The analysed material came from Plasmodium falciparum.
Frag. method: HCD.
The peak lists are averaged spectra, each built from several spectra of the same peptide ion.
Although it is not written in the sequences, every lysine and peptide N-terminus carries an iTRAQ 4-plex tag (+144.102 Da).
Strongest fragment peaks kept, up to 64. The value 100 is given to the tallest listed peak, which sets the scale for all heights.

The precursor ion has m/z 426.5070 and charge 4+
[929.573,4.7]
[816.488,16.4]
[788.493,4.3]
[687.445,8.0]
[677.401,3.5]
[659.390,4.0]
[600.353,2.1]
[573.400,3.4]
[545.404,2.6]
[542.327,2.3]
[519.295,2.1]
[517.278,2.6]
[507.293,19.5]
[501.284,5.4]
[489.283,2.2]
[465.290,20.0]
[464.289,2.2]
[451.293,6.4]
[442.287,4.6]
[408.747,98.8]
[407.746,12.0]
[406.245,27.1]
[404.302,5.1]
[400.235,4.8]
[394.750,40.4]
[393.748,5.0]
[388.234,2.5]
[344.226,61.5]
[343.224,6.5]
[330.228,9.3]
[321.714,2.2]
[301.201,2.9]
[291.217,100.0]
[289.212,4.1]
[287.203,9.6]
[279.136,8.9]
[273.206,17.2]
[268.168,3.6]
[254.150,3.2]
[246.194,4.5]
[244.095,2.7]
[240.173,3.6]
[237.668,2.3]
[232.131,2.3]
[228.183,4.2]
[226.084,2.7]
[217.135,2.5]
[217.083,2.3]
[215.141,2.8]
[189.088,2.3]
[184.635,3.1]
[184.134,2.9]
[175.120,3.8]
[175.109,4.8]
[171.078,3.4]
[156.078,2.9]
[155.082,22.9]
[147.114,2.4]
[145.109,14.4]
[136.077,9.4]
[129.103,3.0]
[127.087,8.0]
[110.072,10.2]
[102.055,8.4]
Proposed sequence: KGVNEIPGLTDK
Match confidence: 0.99
Alternative assignments: none
Modified residues: only the fixed ones
Chemical formula: C67[13C]9H131N18[15N]3O22
Calculated mass: 1701.9991 Da
Intensity explained: 73%
Fragment ions:
[929.573,4.7] [b6]
[816.488,16.4] [b5]
[788.493,4.3] [a5]
[687.445,8.0] [b4]
[677.401,3.5] [y5]
[659.390,4.0] [y5-H2O]
[600.353,2.1] [unassigned]
[573.400,3.4] [b3]
[545.404,2.6] [a3]
[542.327,2.3] [b8²⁺]
[519.295,2.1] [unassigned]
[517.278,2.6] [unassigned]
[507.293,19.5] [y3]
[501.284,5.4] [unassigned]
[489.283,2.2] [y3-H2O]
[465.290,20.0] [b6²⁺]
[464.289,2.2] [unassigned]
[451.293,6.4] [unassigned]
[442.287,4.6] [unassigned]
[408.747,98.8] [b5²⁺]
[407.746,12.0] [unassigned]
[406.245,27.1] [y2]
[404.302,5.1] [unassigned]
[400.235,4.8] [b5-NH3²⁺]
[394.750,40.4] [unassigned]
[393.748,5.0] [unassigned]
[388.234,2.5] [y2-H2O]
[344.226,61.5] [b4²⁺]
[343.224,6.5] [unassigned]
[330.228,9.3] [unassigned]
[321.714,2.2] [unassigned]
[301.201,2.9] [unassigned]
[291.217,100.0] [y1]
[289.212,4.1] [unassigned]
[287.203,9.6] [b3²⁺]
[279.136,8.9] [unassigned]
[273.206,17.2] [y1-H2O]
[268.168,3.6] [internal-IPG]
[254.150,3.2] [y3²⁺]
[246.194,4.5] [unassigned]
[244.095,2.7] [internal-NE]
[240.173,3.6] [unassigned]
[237.668,2.3] [b2²⁺]
[232.131,2.3] [unassigned]
[228.183,4.2] [unassigned]
[226.084,2.7] [internal-NE-H2O]
[217.135,2.5] [unassigned]
[217.083,2.3] [internal-TD]
[215.141,2.8] [internal-LT]
[189.088,2.3] [internal-TD-CO]
[184.635,3.1] [unassigned]
[184.134,2.9] [unassigned]
[175.120,3.8] [unassigned]
[175.109,4.8] [unassigned]
[171.078,3.4] [unassigned]
[156.078,2.9] [unassigned]
[155.082,22.9] [internal-PG]
[147.114,2.4] [unassigned]
[145.109,14.4] [cleaved tag]
[136.077,9.4] [unassigned]
[129.103,3.0] [unassigned]
[127.087,8.0] [internal-PG-CO]
[110.072,10.2] [unassigned]
[102.055,8.4] [E immonium]